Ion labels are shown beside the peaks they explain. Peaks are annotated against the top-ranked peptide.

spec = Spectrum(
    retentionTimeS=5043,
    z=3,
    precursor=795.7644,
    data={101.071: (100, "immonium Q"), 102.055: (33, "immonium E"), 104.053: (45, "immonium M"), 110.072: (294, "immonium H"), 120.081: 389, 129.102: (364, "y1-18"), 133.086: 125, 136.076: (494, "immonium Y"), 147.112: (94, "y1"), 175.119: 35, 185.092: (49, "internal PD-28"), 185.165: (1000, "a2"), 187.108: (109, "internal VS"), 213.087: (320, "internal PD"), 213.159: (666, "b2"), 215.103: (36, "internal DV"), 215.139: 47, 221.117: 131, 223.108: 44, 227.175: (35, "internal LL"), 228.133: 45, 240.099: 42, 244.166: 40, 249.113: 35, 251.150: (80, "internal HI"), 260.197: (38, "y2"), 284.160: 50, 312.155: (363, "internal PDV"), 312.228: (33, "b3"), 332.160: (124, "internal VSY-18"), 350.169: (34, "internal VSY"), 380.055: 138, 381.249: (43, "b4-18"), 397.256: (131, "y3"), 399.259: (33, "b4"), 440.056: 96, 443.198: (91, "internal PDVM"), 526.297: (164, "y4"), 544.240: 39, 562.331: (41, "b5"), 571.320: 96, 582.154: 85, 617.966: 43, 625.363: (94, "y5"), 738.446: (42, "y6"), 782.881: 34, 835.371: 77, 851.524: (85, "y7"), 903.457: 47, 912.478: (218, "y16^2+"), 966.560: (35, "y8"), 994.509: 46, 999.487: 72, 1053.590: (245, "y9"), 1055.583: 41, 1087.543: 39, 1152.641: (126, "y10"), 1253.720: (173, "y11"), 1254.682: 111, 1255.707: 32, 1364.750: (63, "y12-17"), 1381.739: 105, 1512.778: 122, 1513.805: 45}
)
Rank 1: VIVSYPDVMQTVSDLLVEHIK, 99%
Explained intensity: 72%
Cleavages seen: 15 of 20
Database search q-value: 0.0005
Protein match: Uridine 5'-monophosphate synthase (r-l, Q01637)
Measured neutral mass: 2384.271 Da

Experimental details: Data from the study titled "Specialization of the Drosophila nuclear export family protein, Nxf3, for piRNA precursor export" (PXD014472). Species sampled: Drosophila melanogaster. The study asks how piRNA precursors from dual-strand clusters in Drosophila ovaries are exported from the nucleus, and identifies Bootlegger and Nxf3 as required factors. Nxf3 was immunoprecipitated from wild-type ovaries and its co-purifying proteins were identified by mass spectrometry. Sample details: strain: w1118; material: ovary; genotype: wild type (control); time: 3-5 days old; treatment: Nxf3 immunoprecipitation; extract: anti-Nxf3 immunoprecipitate, on-bead trypsin digest. Protease for the digest: trypsin. Recorded with HCD fragmentation (instrument: Q Exactive HF).